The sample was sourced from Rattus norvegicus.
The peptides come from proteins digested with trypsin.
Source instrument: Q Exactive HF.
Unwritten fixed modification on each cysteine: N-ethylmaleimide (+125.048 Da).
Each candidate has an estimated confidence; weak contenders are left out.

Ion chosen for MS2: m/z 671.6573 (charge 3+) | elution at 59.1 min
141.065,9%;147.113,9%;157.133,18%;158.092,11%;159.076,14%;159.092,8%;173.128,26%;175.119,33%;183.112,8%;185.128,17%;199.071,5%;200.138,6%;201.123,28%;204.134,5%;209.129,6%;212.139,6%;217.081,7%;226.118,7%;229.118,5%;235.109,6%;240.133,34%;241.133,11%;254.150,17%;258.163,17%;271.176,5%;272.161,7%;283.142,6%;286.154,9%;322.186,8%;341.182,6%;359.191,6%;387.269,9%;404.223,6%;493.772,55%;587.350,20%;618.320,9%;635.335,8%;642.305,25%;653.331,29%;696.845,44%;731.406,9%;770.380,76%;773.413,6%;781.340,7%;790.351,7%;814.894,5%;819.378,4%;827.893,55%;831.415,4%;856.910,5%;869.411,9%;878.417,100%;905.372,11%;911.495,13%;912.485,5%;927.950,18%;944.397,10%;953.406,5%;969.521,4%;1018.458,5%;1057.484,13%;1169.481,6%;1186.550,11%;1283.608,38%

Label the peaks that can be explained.
175.12 (y1 +R) | 387.27 (y3 +VL) | 587.35 (y5 +AE) | 773.41 (y7 +AD) | 493.77 (y9++ +GR) | 653.33 (y12++ +GFD) | 696.85 (y13++ +S) | 770.38 (y14++ +F) | 827.89 (y15++ +D) | 878.42 (y16++ +T) | 927.95 (y17++ +V) | 159.08 (b2 +GT) | 359.19 (b4 +VT) | 158.09 (y1-NH3) | 271.18 (y2-NH3) | 912.49 (y8-NH3) | 819.38 (y15-NH3++) | 869.41 (y16-H2O++) | 141.07 (b2-H2O) | 240.13 (b3-H2O) | 341.18 (b4-H2O) | 173.13 (internal TV-CO) | 183.11 (internal TV-H2O) | 199.07 (internal TD-H2O) | 201.12 (internal TV) | 217.08 (internal TD) | 229.12 (internal EV) | 235.11 (internal FS)

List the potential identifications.
GTVTDFSGFDGRADAEVLR
How sure: very likely
Other contenders: -

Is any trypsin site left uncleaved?
1 missed: after R12.

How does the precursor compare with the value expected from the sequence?
The calculated m/z is 671.6606, so the error is -4.9 ppm.

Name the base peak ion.
At m/z 878.417: y16++, corresponding to the last 16 residues (TDFSGFDGRADAEVLR), charge 2+.